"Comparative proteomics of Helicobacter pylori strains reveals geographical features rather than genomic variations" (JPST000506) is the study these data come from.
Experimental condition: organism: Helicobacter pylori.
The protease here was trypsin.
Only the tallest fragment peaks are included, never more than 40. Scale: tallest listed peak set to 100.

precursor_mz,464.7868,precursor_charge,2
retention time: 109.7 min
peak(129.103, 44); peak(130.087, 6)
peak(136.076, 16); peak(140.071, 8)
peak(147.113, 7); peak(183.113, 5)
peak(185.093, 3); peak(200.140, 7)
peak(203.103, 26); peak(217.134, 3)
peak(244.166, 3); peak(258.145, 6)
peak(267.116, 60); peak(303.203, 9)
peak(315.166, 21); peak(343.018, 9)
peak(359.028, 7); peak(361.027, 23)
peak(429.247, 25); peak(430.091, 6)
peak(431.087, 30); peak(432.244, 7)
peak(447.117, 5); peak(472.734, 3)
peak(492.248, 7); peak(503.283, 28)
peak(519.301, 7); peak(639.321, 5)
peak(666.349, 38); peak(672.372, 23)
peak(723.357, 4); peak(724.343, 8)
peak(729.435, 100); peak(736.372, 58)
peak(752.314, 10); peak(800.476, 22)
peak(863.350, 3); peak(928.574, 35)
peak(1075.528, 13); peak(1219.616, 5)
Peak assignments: 147.113 -> y1, 519.301 -> y4, 729.435 -> y6, 800.476 -> y7, 200.140 -> b2, 129.103 -> y1-H2O, 130.087 -> y1-NH3, 258.145 -> y2-NH3, 183.113 -> b2-NH3, 928.574 -> precursor
Peptide matches:
1. KAPLLMQK	0.98
Elemental formula: C42H77N11O10S
Mass error: +1.6 ppm
Residues the ladder does not order: P3-L4, L5-Q7